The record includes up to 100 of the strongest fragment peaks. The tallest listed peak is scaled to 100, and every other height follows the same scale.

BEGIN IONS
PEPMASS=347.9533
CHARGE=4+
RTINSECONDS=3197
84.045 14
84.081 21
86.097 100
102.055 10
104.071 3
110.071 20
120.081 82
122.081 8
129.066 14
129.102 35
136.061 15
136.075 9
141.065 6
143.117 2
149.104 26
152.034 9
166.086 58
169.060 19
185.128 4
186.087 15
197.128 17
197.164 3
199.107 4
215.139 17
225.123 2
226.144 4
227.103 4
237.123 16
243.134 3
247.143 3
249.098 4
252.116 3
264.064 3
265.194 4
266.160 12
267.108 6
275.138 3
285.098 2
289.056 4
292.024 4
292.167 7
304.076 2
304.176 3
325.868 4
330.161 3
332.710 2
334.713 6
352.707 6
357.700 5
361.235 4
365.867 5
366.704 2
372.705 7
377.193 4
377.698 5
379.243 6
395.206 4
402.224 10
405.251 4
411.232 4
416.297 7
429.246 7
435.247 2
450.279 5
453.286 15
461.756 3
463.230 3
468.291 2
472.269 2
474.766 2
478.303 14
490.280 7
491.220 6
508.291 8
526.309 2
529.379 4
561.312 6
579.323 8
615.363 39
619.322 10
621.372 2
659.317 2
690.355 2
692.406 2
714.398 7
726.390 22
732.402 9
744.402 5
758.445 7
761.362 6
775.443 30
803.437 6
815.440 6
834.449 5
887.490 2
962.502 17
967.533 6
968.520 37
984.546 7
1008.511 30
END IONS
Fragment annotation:
84.045	E-18 immonium
84.081	K-17 immonium
86.097	L/I immonium
102.055	E immonium
136.075	Y immonium
265.194	y(4)^2
275.138	b(2)-17
292.167	b(2)
405.251	b(3)
416.297	y(3)
435.247	y(7)-18^2
529.379	y(4)
758.445	y(6)
887.490	y(7)
967.533	y(8)-17
984.546	y(8)
Best hit: KYLPENDLKRL [99%]
Modified residues: none; Monoisotopic mass: 1387.7823 Da; Error: +1.3 ppm; Explained intensity: 20%; Bond coverage: 6 of 10; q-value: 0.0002; Source protein: Serine/threonine-protein phosphatase 6 catalytic subunit (PPP6C, O00743); Location: 17-27; Observed mass: 1387.784 Da

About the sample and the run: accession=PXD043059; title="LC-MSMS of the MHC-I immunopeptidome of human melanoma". The sample was taken from Homo sapiens. Recorded for this sample: extract: MHC class I immunoprecipitated peptides. A protease was not used on the sample before the peptides were measured. Measured on orbitrap.